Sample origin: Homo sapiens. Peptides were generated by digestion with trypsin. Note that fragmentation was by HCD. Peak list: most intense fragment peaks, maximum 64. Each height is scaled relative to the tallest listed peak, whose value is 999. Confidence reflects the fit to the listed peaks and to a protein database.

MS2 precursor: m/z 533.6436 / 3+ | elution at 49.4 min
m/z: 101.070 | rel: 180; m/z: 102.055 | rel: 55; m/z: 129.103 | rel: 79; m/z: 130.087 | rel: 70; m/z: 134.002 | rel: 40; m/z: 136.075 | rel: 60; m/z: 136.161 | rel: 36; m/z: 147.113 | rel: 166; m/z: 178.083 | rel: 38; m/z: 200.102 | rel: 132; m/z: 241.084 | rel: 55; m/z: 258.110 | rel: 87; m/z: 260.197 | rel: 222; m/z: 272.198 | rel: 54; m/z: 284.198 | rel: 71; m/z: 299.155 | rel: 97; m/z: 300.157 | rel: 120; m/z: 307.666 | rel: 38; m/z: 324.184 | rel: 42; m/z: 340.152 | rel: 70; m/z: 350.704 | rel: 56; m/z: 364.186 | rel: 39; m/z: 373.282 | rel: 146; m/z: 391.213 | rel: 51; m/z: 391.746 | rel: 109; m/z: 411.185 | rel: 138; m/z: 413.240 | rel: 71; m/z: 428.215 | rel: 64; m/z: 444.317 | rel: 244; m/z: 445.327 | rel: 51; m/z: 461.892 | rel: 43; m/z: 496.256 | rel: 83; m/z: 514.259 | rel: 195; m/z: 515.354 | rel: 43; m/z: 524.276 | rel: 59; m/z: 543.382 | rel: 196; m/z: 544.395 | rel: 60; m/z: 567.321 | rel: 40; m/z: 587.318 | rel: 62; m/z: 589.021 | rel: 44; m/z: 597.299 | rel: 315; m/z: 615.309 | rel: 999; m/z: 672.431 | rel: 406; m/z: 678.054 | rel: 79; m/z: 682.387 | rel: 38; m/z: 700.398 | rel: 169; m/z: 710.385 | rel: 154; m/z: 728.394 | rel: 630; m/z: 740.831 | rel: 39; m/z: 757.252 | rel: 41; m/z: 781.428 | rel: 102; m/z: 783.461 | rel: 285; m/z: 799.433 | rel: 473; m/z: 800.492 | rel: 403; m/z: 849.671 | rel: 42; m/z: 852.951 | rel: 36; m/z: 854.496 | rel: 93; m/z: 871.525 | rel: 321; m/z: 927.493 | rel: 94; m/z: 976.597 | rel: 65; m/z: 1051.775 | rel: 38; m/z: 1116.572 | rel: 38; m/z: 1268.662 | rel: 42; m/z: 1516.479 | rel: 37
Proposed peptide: [Acetyl]-SRLDTLAQEVALLK
Probability: 99%
PTMs: acetylation on the N-terminus
Precursor mass error: +3.2 ppm
Share of listed intensity explained: 83%
Backbone bonds with an ion: 10 of 13
From protein: Tetranectin (CLEC3B, P05452)
Stretches of unproven order: S1-D4
Annotation: 101.070: immonium Q, 102.055: a1, 129.103: y1-H2O, 130.087: y1-NH3, 147.113: y1, 200.102: internal AQ, 258.110: internal QE, 260.197: y2, 272.198: y5 2+, 284.198: internal VAL, 299.155: b5-H2O 2+, 300.157: internal EVA, 373.282: y3, 391.213: b7-H2O 2+, 391.746: y7-H2O 2+, 413.240: internal EVAL, 428.215: internal AQEV, 444.317: y4, 496.256: b4-H2O, 514.259: b4, 543.382: y5, 587.318: a5, 597.299: b5-H2O, 615.309: b5, 672.431: y6, 700.398: a6, 710.385: b6-H2O, 728.394: b6, 781.428: b7-H2O, 783.461: y7-NH3, 799.433: b7, 800.492: y7, 854.496: y8-NH3, 871.525: y8, 927.493: b8